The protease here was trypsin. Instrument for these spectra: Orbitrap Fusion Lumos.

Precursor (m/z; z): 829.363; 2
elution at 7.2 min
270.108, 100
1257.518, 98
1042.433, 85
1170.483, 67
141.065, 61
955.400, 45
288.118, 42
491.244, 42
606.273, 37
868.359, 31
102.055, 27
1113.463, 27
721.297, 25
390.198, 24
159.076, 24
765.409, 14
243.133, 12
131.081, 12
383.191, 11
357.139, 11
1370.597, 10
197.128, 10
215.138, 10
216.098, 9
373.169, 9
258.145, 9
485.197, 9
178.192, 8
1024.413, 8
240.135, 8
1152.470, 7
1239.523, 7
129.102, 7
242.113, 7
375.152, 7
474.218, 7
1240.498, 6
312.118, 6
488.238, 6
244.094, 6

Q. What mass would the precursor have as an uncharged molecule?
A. 1656.711 Da; that is (m/z − 1.00728) times 2.

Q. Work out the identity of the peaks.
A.
  390.198 y3 +NEK
  491.244 y4 +T
  606.273 y5 +D
  721.297 y6 +D
  868.359 y7 +F
  955.400 y8 +S
  1042.433 y9 +S
  1113.463 y10 +A
  1170.483 y11 +G
  1257.518 y12 +S
  1370.597 y13 +L
  159.076 b2 +GT
  288.118 b3 +E
  488.238 b5 +LS
  129.102 y1-H2O
  258.145 y2-H2O
  373.169 y3-NH3
  474.218 y4-NH3
  1024.413 y9-H2O
  1152.470 y11-H2O
  1239.523 y12-H2O
  1240.498 y12-NH3
  141.065 b2-H2O
  270.108 b3-H2O
  383.191 b4-H2O
  131.081 a2
  215.138 internal EL-CO
  216.098 internal TN
  243.133 internal EL
  244.094 internal NE
  102.055 E immonium

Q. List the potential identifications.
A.
  GTELSGASSFDDTNEK	99%

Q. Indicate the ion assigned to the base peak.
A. The ion b3-H2O accounts for m/z 270.108: the first 3 residues (GTE), charge 1+ after loss of water.

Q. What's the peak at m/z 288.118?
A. The peak at m/z 288.118 comes from b3, that is, the first 3 residues (GTE), charge 1+.

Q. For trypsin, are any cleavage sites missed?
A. No missed cleavages.

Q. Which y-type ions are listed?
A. y3, y4, y5, y6, y7, y8, y9, y10, y11, y12 and y13.